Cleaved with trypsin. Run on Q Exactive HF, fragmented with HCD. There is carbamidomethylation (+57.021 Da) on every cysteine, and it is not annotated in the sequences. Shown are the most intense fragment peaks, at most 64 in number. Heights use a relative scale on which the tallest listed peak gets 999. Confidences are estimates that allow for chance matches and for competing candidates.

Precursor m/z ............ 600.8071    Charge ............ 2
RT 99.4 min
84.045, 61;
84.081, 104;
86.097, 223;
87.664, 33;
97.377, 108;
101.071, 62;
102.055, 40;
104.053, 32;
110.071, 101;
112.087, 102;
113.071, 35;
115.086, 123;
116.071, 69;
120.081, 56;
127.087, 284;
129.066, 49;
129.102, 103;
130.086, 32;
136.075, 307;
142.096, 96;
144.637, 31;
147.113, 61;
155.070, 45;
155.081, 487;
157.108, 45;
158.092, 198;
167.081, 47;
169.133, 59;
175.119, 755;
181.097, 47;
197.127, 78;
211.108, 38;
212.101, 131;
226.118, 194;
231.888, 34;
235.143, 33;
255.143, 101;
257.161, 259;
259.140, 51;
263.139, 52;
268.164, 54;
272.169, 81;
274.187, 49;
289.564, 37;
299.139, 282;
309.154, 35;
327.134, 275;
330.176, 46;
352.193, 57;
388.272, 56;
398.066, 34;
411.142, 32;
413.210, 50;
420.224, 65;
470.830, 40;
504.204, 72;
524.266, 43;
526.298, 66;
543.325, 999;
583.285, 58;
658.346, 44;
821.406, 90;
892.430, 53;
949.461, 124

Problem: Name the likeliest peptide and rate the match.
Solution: PGPGAYDPVATR
How sure: confident

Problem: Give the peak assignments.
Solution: {"y1": 175.119, "y5": 543.325, "y6": 658.346, "y7": 821.406, "y9": 949.461, "b2": 155.081, "b4": 309.154, "y1-H2O": 157.108, "y1-NH3": 158.092, "y2-NH3": 259.140, "y3-NH3": 330.176, "y5-NH3": 526.298, "a2": 127.087, "int. GA-CO": 101.071, "int. GA": 129.066, "int. PV-CO": 169.133, "int. PV": 197.127, "int. GPG": 212.101, "int. PGA": 226.118, "int. PVA": 268.164, "int. PGAYD": 504.204, "immonium R-NH3": 112.087, "immonium Y": 136.075}

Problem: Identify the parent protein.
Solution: Uncharacterized protein (CHLRE_12g555378v5, A0A2K3D742), residues 630 to 641.

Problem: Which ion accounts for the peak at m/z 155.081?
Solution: The ion at m/z 155.081 is b2, corresponding to the first 2 residues (PG), charge 1+.

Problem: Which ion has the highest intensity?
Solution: It is y5 at m/z 543.325: the last 5 residues (PVATR), charge 1+.

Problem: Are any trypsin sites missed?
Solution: The peptide contains none.